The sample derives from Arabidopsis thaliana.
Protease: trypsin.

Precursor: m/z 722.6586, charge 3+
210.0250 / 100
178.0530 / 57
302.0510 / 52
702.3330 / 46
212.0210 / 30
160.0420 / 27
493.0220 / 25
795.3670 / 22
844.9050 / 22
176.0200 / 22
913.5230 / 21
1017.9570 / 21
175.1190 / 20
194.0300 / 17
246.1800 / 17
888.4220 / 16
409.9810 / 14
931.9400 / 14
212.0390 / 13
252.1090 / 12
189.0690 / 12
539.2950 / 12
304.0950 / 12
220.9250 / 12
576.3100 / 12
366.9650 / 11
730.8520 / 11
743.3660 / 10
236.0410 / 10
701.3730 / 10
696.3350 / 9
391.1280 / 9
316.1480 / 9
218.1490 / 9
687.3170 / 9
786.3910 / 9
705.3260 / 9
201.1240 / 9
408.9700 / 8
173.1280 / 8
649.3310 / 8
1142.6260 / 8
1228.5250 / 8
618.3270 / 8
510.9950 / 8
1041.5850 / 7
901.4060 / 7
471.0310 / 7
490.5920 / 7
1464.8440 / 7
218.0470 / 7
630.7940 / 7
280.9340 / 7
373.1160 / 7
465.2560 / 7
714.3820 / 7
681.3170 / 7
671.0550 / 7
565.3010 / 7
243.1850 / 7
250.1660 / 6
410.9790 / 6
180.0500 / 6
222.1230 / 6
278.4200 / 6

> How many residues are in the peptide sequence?
20 residues in total.

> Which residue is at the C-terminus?
It is lysine (K).

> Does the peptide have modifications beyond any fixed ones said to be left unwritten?
No, there is none to report.

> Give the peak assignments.
b2+ (189.0690), y2-NH3+ (201.1240), y2+ (218.1490), b3+ (304.0950), b4-H2O+ (373.1160), b4+ (391.1280), y11++ (630.7940), y12++ (681.3170), y13++ (730.8520), y14++ (795.3670), y15++ (844.9050), y16++ (888.4220), y17++ (931.9400), y19++ (1017.9570)

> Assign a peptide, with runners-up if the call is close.
1. MGDSSVEVTDENREAAQEAK, probability 0.99

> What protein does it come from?
FAM10 family protein At4g22670 (At4g22670, Q93YR3), residues 108 to 127; number of other genes with the same peptide: 1.

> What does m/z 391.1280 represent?
Identity of m/z 391.1280: b4+ - the first 4 residues (MGDS), charge 1+.

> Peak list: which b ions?
b2, b3 and b4.

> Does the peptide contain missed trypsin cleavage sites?
Cleavage was missed after R13, for a total of 1.